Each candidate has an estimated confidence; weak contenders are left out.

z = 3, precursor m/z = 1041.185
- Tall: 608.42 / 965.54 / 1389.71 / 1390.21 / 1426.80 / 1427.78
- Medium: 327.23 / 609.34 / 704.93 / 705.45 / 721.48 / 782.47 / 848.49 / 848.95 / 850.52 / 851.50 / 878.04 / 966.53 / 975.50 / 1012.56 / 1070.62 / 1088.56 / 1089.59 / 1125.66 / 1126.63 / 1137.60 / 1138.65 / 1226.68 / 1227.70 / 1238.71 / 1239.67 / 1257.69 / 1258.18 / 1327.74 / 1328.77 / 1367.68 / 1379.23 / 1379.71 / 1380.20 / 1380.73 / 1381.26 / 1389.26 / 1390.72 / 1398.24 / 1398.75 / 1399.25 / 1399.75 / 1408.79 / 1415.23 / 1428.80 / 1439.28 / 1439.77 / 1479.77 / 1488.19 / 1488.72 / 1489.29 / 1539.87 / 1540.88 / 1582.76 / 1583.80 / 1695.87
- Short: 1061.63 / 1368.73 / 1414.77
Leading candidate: VQVPDGSVTELTTVLNTETTADEINEAFK
Chance of being right: 99%
Alternative assignments: none in contention
Mods: none; Formula: C134H217N33O52; Theoretical neutral mass: 3120.5350 Da; Matched intensity: 62%; Cleavages seen: 18 of 28; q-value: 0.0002; Source protein: Glyceraldehyde-3-phosphate dehydrogenase, type I (Blon_0900, B7GQC0); Location: 250-278; Measured neutral mass: 3120.533 Da; Stretches of unproven order: V1-V3, P4-V8, T9-E10, N16-T17, T20-A21, N25-E26
Fragment assignments: 1426.80 = b14; 965.54 = y8; 1427.78 = b14 13C; 608.42 = y5; 1238.71 = y11; 966.53 = y8 13C; 1389.26 = y26-H2O 2+; 721.48 = y6; 1226.68 = b12; 1327.74 = b13; 850.52 = y7; 1137.60 = y10; 1239.67 = y11 13C; 1125.66 = b11; 1398.24 = y26 2+; 848.49 = y15 2+; 1539.87 = b15; 1408.79 = b14-H2O; 704.93 = b14-H2O 2+; 1138.65 = y10 13C; 1379.23 = b26 2+; 1012.56 = b10; 1488.19 = b28 2+; 609.34 = y5 13C; 1367.68 = y12; 1227.70 = b12 13C; 878.04 = b17 2+; 1582.76 = y14; 1126.63 = b11 13C; 782.47 = b8; 327.23 = b3; 1328.77 = b13 13C; 1695.87 = y15; 1257.69 = b24 2+; 1583.80 = y14 13C; 851.50 = y7 13C; 1368.73 = y12 13C; 1414.77 = b27 2+

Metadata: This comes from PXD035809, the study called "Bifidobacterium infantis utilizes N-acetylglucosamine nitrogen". Species listed for the study: Bifidobacterium longum subsp. infantis and Bifidobacterium longum subsp. infantis ATCC 15697 = JCM 1222 = DSM 20088. The study tests whether Bifidobacterium longum subsp. infantis can use the nitrogen in N-acetylglucosamine (NAG), an amino sugar residue of human milk oligosaccharides, as a nitrogen source. The type strain was grown in modified MRS with complex nitrogen, L-cysteine only, or L-cysteine plus NAG, in triplicate. Some cultures carried 15N-labeled NAG or 15N-labeled L-cysteine so that incorporation into the proteome could be tracked and compared. Recorded for this sample: strain: ATCC 15697 (UMA 272); material: cells; medium: modified MRS with L-cysteine 0.03% only; time: mid-exponential phase. Digestion enzyme: trypsin. Source instrument: Orbitrap Fusion. Fragment masses are of low resolution, good to about 0.5 m/z.